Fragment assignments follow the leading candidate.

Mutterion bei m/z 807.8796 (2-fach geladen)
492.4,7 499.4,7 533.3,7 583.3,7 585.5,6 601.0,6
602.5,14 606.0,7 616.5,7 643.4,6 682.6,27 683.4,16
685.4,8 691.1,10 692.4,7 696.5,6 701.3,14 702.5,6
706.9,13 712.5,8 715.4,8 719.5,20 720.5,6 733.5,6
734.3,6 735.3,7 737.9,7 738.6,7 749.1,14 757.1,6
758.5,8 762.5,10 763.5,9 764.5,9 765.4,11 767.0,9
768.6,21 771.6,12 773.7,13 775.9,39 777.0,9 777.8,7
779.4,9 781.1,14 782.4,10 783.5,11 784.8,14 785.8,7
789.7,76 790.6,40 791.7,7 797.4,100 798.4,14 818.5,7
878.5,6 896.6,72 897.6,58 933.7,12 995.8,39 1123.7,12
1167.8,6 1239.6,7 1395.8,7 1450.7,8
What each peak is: 797.4 = y7 | 896.6 = y8 | 995.8 = y9 | 682.6 = y6 | 719.5 = b7 | 798.4 = y7 isotope | 701.3 = b7-H2O | 602.5 = b6-H2O | 706.9 = y13++ | 1123.7 = y10 | 933.7 = b9 | 1450.7 = b14-H2O | 492.4 = b5 | 818.5 = b8 | 1395.8 = y13-NH3 | 720.5 = b7 isotope | 878.5 = y8-H2O | 1167.8 = b11
Ranked matches:
* TTSSDQVVDSM[Oxidation]STIK	secure
Error: -0.5 ppm
Bonds covered: 7 of 14
From protein: D-alanyl-lipoteichoic acid acyltransferase DltB, MBOAT superfamily (SAMN02745229_01362, A0A1M5XVX1)
Location: 395-409
Stretches of unproven order: S3-D5, S10-M11, S12-K15

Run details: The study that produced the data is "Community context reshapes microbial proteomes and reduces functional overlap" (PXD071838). The enzyme used for digestion was trypsin. Fragmentation used: CID. Fragment tolerance: 0.5 m/z.